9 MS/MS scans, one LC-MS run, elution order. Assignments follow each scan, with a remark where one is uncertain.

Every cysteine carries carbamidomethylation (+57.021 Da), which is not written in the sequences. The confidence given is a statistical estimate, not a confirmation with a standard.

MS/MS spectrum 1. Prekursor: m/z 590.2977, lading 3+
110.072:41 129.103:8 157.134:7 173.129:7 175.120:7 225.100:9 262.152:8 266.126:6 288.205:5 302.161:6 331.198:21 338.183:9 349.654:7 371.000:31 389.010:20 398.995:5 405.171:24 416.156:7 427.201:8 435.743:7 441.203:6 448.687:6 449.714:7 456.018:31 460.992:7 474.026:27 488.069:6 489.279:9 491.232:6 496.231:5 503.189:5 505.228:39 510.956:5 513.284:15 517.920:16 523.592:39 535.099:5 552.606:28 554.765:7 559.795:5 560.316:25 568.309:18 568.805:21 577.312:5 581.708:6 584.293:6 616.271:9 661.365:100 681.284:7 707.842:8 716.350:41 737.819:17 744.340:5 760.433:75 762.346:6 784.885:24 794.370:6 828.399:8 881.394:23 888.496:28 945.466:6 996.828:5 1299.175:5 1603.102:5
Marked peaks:
- 110.07: immonium H
- 173.13: a2
- 175.12: y1
- 225.10: internal-SH
- 262.15: y2
- 266.13: internal-QH
- 338.18: b3
- 416.16: internal-HYD
- 435.74: y8-H2O++
- 441.20: b7++
- 489.28: y4
- 496.23: b8-H2O++
- 503.19: internal-SHYD
- 505.23: b8++
- 513.28: y9++
- 523.59: y13+++
- 552.61: y14+++
- 554.77: b9++
- 560.32: y5
- 568.31: y10-H2O++
- 577.31: y10++
- 584.29: p-H2O+++
- 616.27: b5
- 661.37: y6
- 707.84: y12-NH3++
- 716.35: y12++
- 744.34: b6
- 760.43: y7
- 784.89: y13++
- 828.40: y14++
- 881.39: b7
- 888.50: y8
First choice: LSHYDQHQVTAQVSR
ID confidence: 0.99
Protein match: Mediator of RNA polymerase II transcription subunit 12 (MED12, Q93074) | Precursor neutral mass: 1767.871 Da

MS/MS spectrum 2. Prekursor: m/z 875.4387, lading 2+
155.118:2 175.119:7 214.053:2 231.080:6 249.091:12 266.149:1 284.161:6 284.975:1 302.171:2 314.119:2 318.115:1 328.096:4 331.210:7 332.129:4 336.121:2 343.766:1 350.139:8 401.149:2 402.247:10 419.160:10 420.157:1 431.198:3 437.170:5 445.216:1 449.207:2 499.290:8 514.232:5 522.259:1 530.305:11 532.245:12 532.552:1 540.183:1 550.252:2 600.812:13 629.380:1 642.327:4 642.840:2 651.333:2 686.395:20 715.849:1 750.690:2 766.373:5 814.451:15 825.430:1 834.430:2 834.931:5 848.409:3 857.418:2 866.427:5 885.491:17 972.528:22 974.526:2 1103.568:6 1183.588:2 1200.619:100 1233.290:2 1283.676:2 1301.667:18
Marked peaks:
- 175.12: y1
- 231.08: internal-TM[+15.9949]-H2O
- 249.09: internal-TM[+15.9949]
- 284.16: b3-H2O
- 302.17: b3
- 318.12: internal-STM[+15.9949]-H2O
- 331.21: y3
- 332.13: internal-TM[+15.9949]T-H2O
- 336.12: internal-STM[+15.9949]
- 350.14: internal-TM[+15.9949]T
- 402.25: y4
- 431.20: b4-H2O
- 437.17: internal-STM[+15.9949]T
- 449.21: b4
- 522.26: a5
- 530.31: y5
- 532.25: b5-H2O
- 550.25: b5
- 600.81: y12++
- 629.38: y6
- 642.33: y13-H2O++
- 651.33: y13++
- 686.40: y7
- 715.85: y14-H2O++
- 766.37: y15-H2O++
- 814.45: y8
- 866.43: p-H2O++
- 885.49: y9
- 972.53: y10
- 1103.57: y11
- 1183.59: y12-NH3
- 1200.62: y12
- 1301.67: y13
First choice: ISTM[+15.9949]TPMSAQGVQAGVR
ID confidence: 0.99
Protein match: Mediator of RNA polymerase II transcription subunit 12 (MED12, Q93074) | Precursor neutral mass: 1748.863 Da

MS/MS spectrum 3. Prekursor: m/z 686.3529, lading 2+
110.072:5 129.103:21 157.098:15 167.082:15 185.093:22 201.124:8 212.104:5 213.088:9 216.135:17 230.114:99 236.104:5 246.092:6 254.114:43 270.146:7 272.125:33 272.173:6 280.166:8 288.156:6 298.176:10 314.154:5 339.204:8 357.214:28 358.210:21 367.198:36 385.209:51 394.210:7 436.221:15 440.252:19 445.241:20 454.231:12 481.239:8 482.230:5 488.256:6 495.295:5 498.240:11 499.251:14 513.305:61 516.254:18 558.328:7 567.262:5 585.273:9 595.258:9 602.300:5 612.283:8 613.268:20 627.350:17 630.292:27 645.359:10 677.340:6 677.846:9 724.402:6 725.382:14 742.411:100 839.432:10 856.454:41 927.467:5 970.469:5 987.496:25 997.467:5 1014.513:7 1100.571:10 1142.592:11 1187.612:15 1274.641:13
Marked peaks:
- 157.10: a2
- 167.08: b2-H2O
- 185.09: b2
- 201.12: internal-SL
- 212.10: y2-H2O
- 213.09: y2-NH3
- 216.14: internal-SK
- 230.11: y2
- 246.09: internal-MN
- 254.11: b3-H2O
- 270.15: internal-SSL-H2O
- 272.13: b3
- 280.17: internal-PSL-H2O
- 288.16: internal-SSL
- 298.18: internal-PSL
- 357.21: a4
- 358.21: y3
- 367.20: b4-H2O
- 385.21: b4
- 445.24: y4
- 488.26: a5
- 498.24: b5-H2O
- 513.31: internal-PSLSK
- 516.25: b5
- 558.33: y5
- 602.30: a6
- 612.28: b6-H2O
- 613.27: b6-NH3
- 627.35: y6-H2O
- 630.29: b6
- 645.36: y6
- 677.34: p-H2O++
- 677.85: p-H2O++ M+1
- 724.40: y7-H2O
- 725.38: y7-NH3
- 742.41: y7
- 839.43: y8-NH3
- 856.45: y8
- 927.47: b9
- 970.47: y9-NH3
- 987.50: y9
- 997.47: b10-NH3
- 1100.57: y10
- 1142.59: b11
- 1187.61: y11
- 1274.64: y12
First choice: PSSLMNPSLSKPN
ID confidence: 0.99
Protein match: Mediator of RNA polymerase II transcription subunit 1 (MED1, Q15648) | Precursor neutral mass: 1370.691 Da

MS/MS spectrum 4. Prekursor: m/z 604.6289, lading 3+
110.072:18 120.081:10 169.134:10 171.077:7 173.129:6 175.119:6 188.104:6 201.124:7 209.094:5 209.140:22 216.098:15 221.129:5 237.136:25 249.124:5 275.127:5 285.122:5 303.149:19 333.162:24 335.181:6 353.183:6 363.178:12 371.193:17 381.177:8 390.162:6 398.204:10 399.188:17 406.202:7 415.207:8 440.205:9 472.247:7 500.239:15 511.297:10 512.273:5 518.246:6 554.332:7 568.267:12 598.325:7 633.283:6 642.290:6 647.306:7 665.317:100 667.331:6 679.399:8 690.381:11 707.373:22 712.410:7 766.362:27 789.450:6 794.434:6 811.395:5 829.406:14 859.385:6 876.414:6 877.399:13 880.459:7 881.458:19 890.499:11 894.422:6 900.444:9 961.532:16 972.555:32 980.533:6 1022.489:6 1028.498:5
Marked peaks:
- 110.07: immonium H
- 120.08: immonium F
- 173.13: internal-SL-CO
- 188.10: a2
- 201.12: internal-SL
- 216.10: b2
- 275.13: internal-HH
- 285.12: b3-H2O
- 303.15: y2
- 333.16: y6++
- 363.18: internal-PGAH
- 398.20: b4-H2O
- 399.19: b4-NH3
- 440.21: y3
- 500.24: internal-PGAHH
- 511.30: b5-H2O
- 512.27: b5-NH3
- 568.27: y5
- 598.33: b6-H2O
- 633.28: y13-H2O++
- 642.29: y13++
- 665.32: y6
- 766.36: y7
- 829.41: b9-H2O
- 876.41: y8-H2O
- 877.40: y8-NH3
- 894.42: y8
- 900.44: b10-H2O
- 1022.49: y10
- 1028.50: b11-H2O
First choice: QSSLLSSSGAQTPGAHHF
ID confidence: 0.99
Protein match: Mediator of RNA polymerase II transcription subunit 26 (MED26, O95402) | Precursor neutral mass: 1810.865 Da

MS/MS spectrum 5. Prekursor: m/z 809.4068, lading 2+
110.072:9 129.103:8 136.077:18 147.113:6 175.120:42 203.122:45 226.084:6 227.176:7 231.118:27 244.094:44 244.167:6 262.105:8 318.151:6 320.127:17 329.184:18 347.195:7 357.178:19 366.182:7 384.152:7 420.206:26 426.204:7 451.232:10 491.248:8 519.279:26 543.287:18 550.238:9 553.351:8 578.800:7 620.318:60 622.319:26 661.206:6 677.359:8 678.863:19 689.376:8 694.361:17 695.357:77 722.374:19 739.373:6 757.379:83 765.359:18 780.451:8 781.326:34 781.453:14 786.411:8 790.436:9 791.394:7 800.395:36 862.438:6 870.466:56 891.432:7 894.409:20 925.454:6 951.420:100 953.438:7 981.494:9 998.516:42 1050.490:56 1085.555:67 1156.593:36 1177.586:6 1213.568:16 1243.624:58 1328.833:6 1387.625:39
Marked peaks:
- 110.07: immonium H
- 175.12: y1
- 244.09: b3-H2O
- 262.11: b3
- 329.18: internal-SQL
- 357.18: b4-H2O
- 420.21: y3
- 491.25: y8-NH3++
- 519.28: y4
- 543.29: y9++
- 578.80: y10++
- 620.32: y5
- 622.32: y11++
- 678.86: y12++
- 722.37: y13++
- 739.37: y6-H2O
- 757.38: y6
- 800.40: p-H2O++
- 870.47: y7
- 981.49: y8-NH3
- 998.52: y8
- 1085.56: y9
- 1156.59: y10
- 1243.62: y11
First choice: SSSLSASQLHTVNMR
ID confidence: 0.99
Protein match: Mediator of RNA polymerase II transcription subunit 24 (MED24, O75448) | Precursor neutral mass: 1616.799 Da

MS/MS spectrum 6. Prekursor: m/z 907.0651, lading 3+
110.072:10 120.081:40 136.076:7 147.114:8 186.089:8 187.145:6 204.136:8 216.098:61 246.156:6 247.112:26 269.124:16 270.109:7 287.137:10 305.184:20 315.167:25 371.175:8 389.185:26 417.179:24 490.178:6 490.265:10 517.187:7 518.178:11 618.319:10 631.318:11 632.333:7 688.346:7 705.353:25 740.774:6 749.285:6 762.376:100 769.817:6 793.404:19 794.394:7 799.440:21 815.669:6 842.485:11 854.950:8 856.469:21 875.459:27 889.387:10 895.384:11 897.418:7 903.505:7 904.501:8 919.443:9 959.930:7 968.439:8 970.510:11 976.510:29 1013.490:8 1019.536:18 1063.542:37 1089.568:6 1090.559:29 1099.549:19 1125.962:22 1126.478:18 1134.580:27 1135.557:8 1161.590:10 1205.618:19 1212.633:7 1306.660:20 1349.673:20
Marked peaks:
- 110.07: immonium H
- 120.08: immonium F
- 136.08: immonium Y
- 147.11: y1
- 204.14: y2
- 269.12: internal-GQT-H2O
- 287.14: internal-GQT
- 305.18: y3
- 490.27: y5
- 618.32: y6
- 705.35: y7
- 762.38: y8
- 875.46: y9
- 976.51: y10
- 1063.54: y11
- 1134.58: y12
- 1205.62: y13
- 1306.66: y14
First choice: [+43.0058]-GTFCVDCETYHTAASTLGSQGQTGK
ID confidence: 0.99
Protein match: Mediator of RNA polymerase II transcription subunit 20 (MED20, Q9H944) | Precursor neutral mass: 2718.173 Da

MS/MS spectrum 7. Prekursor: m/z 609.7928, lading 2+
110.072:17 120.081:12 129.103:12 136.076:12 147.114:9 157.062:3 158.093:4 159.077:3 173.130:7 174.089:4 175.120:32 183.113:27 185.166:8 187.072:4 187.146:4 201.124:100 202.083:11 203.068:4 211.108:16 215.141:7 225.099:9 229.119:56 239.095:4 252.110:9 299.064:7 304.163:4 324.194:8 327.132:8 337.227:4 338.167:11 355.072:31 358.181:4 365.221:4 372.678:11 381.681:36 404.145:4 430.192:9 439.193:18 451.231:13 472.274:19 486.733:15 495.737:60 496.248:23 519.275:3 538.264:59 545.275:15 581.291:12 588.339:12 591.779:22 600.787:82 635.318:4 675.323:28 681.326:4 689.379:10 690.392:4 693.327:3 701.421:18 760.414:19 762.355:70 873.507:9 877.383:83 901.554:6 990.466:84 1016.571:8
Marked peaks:
- 110.07: immonium H
- 120.08: immonium F
- 158.09: y1-NH3
- 175.12: y1
- 201.12: a2
- 203.07: internal-DS
- 211.11: b2-H2O
- 225.10: internal-SH
- 229.12: b2
- 304.16: y2
- 324.19: b3-H2O
- 338.17: y5++
- 372.68: y6-H2O++
- 381.68: y6++
- 430.19: y7-H2O++
- 439.19: y7++
- 451.23: y3
- 486.73: y8-H2O++
- 495.74: y8++
- 538.26: y4
- 545.28: y9++
- 600.79: p-H2O++
- 675.32: y5
- 681.33: b6
- 762.36: y6
- 877.38: y7
- 990.47: y8
First choice: EVLDSHSFER
ID confidence: 0.99
Protein match: Mediator of RNA polymerase II transcription subunit 12 (MED12, Q93074) | Precursor neutral mass: 1217.571 Da

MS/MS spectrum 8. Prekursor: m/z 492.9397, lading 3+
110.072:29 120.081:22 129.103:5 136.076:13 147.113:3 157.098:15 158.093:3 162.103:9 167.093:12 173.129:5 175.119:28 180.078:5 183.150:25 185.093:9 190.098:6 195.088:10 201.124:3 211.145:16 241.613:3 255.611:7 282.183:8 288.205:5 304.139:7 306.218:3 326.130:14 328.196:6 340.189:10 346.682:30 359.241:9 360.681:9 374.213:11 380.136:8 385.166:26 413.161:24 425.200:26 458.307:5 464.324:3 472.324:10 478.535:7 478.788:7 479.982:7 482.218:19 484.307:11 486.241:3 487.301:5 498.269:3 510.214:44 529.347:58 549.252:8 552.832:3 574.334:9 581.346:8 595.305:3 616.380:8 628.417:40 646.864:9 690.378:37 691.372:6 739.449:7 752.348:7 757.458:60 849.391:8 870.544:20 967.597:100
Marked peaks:
- 110.07: immonium H
- 157.10: a2
- 158.09: y1-NH3
- 167.09: internal-GH-CO
- 175.12: y1
- 183.15: internal-PL-CO
- 185.09: b2
- 195.09: internal-GH
- 211.15: internal-PL
- 255.61: b5++
- 288.21: y2
- 304.14: b6++
- 326.13: internal-MGH
- 340.19: internal-PLE
- 359.24: y3
- 360.68: b7++
- 413.16: internal-SMGH
- 425.20: b8++
- 472.32: y4
- 482.22: a5
- 484.31: y9++
- 510.21: b5
- 529.35: y5
- 552.83: y10++
- 581.35: y11++
- 595.31: b12++
- 628.42: y6
- 646.86: y12++
- 690.38: y13++
- 739.45: y7-H2O
- 757.46: y7
- 849.39: b8
- 870.54: y8
- 967.60: y9
First choice: PSMGHPLEVGLALR
ID confidence: 0.99
Protein match: Mediator of RNA polymerase II transcription subunit 16 (MED16, Q9Y2X0) | Precursor neutral mass: 1475.797 Da

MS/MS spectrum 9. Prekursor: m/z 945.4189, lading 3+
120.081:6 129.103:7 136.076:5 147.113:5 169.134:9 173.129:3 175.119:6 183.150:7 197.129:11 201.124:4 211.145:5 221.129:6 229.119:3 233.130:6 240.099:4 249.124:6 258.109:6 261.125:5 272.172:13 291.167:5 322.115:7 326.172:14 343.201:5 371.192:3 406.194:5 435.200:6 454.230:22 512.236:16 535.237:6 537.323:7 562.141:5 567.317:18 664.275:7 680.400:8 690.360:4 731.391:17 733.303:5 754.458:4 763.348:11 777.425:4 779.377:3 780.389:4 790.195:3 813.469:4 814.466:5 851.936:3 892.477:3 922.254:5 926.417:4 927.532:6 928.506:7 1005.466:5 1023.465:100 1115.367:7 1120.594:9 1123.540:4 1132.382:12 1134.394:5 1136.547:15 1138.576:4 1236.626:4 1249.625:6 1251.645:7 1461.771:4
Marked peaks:
- 129.10: y1-H2O
- 136.08: immonium Y
- 147.11: y1
- 169.13: internal-PV-CO
- 183.15: internal-PI-CO
- 197.13: internal-PV
- 201.12: internal-VE-CO
- 211.15: internal-PI
- 229.12: internal-VE
- 233.13: internal-PY-CO
- 240.10: internal-EQ-H2O
- 258.11: internal-EQ
- 261.13: internal-PY
- 291.17: y3
- 326.17: internal-DPI
- 371.19: internal-EQL
- 406.19: y4
- 454.23: internal-PVEQ
- 512.24: y9++
- 535.24: y5
- 567.32: internal-PVEQL
- 664.28: y6
- 680.40: internal-PVEQLI
- 733.30: internal-PYVEED
- 763.35: y7
- 851.94: y15++
- 926.42: y8
- 1005.47: y9-H2O
- 1023.47: y9
- 1115.37: b10-NH3
- 1136.55: y10
- 1249.63: y11
First choice: [+43.0058]-N[+0.9840]ENCGGMDPIPVEQLIPYVEEDGSK
ID confidence: 0.45
Alternative assignments: [+43.0058]-NEN[+0.9840]CGGMDPIPVEQLIPYVEEDGSK (prob. 0.40)
The doubt is over which residue is modified.
Protein match: Mediator of RNA polymerase II transcription subunit 30 (MED30, Q96HR3) | Precursor neutral mass: 2833.235 Da

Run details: Sample from Homo sapiens. Fragmentation used: HCD.